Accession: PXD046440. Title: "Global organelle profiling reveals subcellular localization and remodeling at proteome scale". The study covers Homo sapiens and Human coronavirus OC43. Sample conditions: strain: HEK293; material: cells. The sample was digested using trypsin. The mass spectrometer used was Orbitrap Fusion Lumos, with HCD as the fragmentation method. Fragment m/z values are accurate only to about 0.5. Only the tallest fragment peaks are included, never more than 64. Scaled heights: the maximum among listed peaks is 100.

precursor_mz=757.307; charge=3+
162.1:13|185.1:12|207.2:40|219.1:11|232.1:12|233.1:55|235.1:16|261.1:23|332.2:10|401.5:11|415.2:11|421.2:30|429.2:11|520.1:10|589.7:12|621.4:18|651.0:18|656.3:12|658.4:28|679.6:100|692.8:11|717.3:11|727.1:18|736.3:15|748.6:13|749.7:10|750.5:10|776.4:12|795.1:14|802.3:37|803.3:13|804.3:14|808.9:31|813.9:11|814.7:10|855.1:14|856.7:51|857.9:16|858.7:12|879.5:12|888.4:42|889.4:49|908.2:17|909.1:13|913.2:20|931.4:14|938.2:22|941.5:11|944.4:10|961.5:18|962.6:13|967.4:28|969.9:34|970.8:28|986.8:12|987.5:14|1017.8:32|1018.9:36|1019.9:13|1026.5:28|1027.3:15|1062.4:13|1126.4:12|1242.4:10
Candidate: FSPYC[Carbamidomethyl]VC[Carbamidomethyl]DYM[Oxidation]EPERGSEK (confidence 0.90)
Modified residues: carbamidomethylation on C5, carbamidomethylation on C7 and oxidation on M10
Formula: C96H140N24O34S3
Matched intensity: 20%
Source protein: Tuberin (TSC2, P49815)
Position in protein: 640-657
Organism: Homo sapiens
Precursor neutral mass: 2268.899 Da
Order taken from the database: F1-S2, C5-D8, Y9-M10, P12-K18
Fragment matches: y_7 = 802.3 | y_8 = 931.4 | y_10++ = 621.4 | y_14++ = 888.4 | y_15++ = 969.9 | b_2 = 235.1 | b_3 = 332.2 | b_6-H2O = 736.3 | a_2 = 207.2 | b_17++ or y_17++ = 1062.4 | y_7 M+1 = 803.3